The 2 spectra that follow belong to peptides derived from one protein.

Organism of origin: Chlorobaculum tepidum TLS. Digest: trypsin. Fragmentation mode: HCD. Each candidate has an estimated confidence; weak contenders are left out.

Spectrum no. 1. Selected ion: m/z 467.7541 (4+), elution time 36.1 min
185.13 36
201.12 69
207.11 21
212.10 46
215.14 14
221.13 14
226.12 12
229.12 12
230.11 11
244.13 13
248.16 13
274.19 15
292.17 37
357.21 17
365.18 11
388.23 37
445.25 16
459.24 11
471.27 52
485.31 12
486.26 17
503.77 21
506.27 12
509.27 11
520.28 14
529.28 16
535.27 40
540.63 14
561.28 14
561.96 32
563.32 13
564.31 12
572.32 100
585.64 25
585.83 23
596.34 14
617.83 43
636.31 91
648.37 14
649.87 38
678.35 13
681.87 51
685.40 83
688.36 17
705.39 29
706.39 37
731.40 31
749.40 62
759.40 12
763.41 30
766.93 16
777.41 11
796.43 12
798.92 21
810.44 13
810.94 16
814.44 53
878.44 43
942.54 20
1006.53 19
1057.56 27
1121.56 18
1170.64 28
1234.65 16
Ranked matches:
* IASAYKLDKELTM(+15.99)NVR (99%)
Matched peaks: 572.32 y5-CH4SO, 636.31 y5, 685.40 y6-CH4SO, 749.40 y6, 814.44 y7-CH4SO, 471.27 y4-CH4SO, 681.87 y11++, 212.10 int(ASA-H2O), 617.83 y10++, 878.44 y7, 535.27 y4, 649.87 y11-CH4SO++, 388.23 y3, 185.13 b2, 561.96 y14+++, 731.40 y12-CH4SO++, 763.41 y12++, 1170.64 y10-CH4SO, 1057.56 y9-CH4SO, 585.64 y15+++, 585.83 y10-CH4SO++, 503.77 y8++, 798.92 y13++, 942.54 y8-CH4SO, 1006.53 y8, 1121.56 y9, 357.21 int(KLD), 486.26 int(LDKE), 445.25 b12+++, 766.93 y13-CH4SO++, 1234.65 y10, 274.19 y2, 520.28 int(YKLD), 561.28 y9++, 485.31 int(KLDK), 230.11 int(ASA), 509.27 y12+++

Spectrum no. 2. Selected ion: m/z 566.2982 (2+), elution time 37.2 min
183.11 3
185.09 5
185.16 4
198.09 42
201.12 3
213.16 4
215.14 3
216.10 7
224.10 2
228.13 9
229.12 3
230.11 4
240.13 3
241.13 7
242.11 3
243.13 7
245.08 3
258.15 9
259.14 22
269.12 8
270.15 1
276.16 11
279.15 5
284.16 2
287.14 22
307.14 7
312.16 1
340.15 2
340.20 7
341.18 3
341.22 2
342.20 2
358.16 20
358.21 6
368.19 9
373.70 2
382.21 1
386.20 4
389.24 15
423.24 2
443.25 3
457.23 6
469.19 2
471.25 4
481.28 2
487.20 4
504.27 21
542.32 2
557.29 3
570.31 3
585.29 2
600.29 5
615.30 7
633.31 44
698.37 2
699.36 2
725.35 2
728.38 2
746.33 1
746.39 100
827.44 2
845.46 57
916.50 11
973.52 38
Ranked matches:
* GTGAVLEDLEK (99%)
Matched peaks: 746.39 y6, 845.46 y7, 633.31 y5, 198.09 b3-H2O, 973.52 y9, 287.14 b4, 259.14 a4, 504.27 y4, 358.16 int(LED), 389.24 y3, 276.16 y2, 916.50 y8, 258.15 y2-H2O, 368.19 b5-H2O, 228.13 int(GAV), 269.12 b4-H2O, 243.13 int(LE), 615.30 y5-H2O, 216.10 b3, 457.23 int(VLED), 358.21 a5, 386.20 b5, 471.25 int(LEDL), 487.20 int(EDLE), 213.16 int(VL), 230.11 int(TGA), 185.16 int(VL-CO), 557.29 parent-H2O++, 229.12 int(DL), 245.08 int(ED), 215.14 int(LE-CO), 201.12 int(DL-CO), 340.15 int(LED-H2O), 423.24 y7++, 481.28 b6-H2O, 373.70 y6++, 728.38 y6-H2O, 342.20 int(VLE), 341.22 int(GAVL), 725.35 b8-H2O

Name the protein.
Cell shape-determining protein MreB (mreB-1, Q8KEY5).

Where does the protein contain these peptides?
IASAYKLDKELTMNVR (215-230), GTGAVLEDLEK (321-331).

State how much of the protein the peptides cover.
8% of the protein: 27 of 342 residues.